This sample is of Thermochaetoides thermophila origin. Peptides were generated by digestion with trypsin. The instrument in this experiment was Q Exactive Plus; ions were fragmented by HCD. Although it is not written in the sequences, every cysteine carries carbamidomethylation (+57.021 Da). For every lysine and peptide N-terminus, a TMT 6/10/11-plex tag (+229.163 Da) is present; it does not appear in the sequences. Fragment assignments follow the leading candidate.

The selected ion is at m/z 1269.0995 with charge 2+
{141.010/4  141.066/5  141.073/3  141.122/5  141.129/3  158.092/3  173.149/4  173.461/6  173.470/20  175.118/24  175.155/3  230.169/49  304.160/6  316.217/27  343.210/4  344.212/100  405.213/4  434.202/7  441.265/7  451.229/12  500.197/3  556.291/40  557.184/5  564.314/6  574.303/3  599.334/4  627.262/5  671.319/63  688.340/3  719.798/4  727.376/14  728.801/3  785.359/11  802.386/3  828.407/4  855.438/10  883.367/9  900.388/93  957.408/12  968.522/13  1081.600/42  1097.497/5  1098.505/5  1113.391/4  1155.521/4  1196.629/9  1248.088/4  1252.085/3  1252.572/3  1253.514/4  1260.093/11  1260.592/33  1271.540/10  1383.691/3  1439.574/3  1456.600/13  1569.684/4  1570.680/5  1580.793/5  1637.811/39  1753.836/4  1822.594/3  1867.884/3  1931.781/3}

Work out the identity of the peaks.
y1 +R 175.118 | y2 +E 304.160 | y3 +F 451.229 | y4 +I 564.314 | y5 +Y 727.376 | y6 +Q 855.438 | y7 +L 968.522 | y8 +I 1081.600 | y9 +D 1196.629 | y13 1580.793 | y14 +G 1637.811 | y19 2+ 1097.497 | b1 +N 344.212 | b2 +P 441.265 | b3 +D 556.291 | b4 +D 671.319 | b5 +N 785.359 | b6 +D 900.388 | b7 +G 957.408 | b12 1456.600 | b13 +I 1569.684 | y1-NH3 158.092 | y3-NH3 434.202 | b6-NH3 883.367 | b10-NH3 1253.514 | b12-NH3 1439.574 | a1 316.217 | parent-H2O 2+ 1260.093 | parent-NH3 2+ 1260.592 | int. LQY 405.213 | int. PTDAD 500.197 | int. PDDND 557.184 | cleaved tag 230.169 | b13 13C 1570.680

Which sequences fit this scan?
NPDDNDGPTDADILQYIFER
Certainty: 99%

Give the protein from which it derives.
Small ribosomal subunit protein uS5m (CTHT_0005690, G0RY75, Chaetomium thermophilum), residues 244 to 263.

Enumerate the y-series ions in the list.
y1, y2, y3, y4, y5, y6, y7, y8, y9, y13, y14 and y19.

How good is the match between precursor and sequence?
Calculated m/z 1269.1033 implies an error of -3.0 ppm.